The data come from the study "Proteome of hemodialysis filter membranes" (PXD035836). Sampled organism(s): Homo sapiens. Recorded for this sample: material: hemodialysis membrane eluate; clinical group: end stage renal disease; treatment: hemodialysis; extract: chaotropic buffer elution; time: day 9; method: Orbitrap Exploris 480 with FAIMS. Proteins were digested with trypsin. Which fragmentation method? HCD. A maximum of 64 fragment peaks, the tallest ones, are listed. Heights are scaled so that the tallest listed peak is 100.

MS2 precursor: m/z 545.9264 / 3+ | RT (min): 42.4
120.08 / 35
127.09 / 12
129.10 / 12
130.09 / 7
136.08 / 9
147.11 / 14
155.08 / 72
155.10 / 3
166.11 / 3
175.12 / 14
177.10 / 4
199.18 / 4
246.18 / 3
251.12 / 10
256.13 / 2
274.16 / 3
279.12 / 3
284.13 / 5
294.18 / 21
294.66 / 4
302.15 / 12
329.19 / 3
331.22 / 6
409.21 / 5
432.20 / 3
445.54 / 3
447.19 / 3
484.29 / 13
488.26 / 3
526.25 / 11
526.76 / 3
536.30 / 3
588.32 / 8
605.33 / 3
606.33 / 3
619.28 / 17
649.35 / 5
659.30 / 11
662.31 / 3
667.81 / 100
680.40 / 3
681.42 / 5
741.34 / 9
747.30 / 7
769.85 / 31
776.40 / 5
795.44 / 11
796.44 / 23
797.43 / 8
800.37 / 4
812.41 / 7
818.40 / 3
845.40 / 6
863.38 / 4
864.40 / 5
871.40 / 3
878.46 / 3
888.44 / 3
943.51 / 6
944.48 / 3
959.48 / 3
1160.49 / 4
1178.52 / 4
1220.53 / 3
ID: PGFPGEYANDQERR, 99%
Molecular formula: C70H102N22O24; Monoisotopic mass: 1634.7437 Da; Error: +8.3 ppm; Intensity explained: 61%; Bonds covered: 8 of 13; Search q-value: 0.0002; Measured neutral mass: 1634.757 Da; Termini: one end was not made by the enzyme; Residues the ladder does not order: G5-E6, Y7-D10, Q11-E12
Annotated peaks: 667.81 (y11^2), 155.08 (b2), 120.08 (immonium F), 769.85 (y13^2), 619.28 (y10^2), 175.12 (y1), 302.15 (b3), 127.09 (a2), 659.30 (y11-17^2), 526.25 (y8^2), 741.34 (y12^2), 136.08 (immonium Y), 588.32 (y4), 331.22 (y2), 284.13 (internal PGE), 294.66 (y4^2), 800.37 (y6-17), 274.16 (a3), 447.19 (internal PGEY), 166.11 (y2^2), 1220.53 (y10-17), 871.40 (y7-17), 445.54 (y11^3)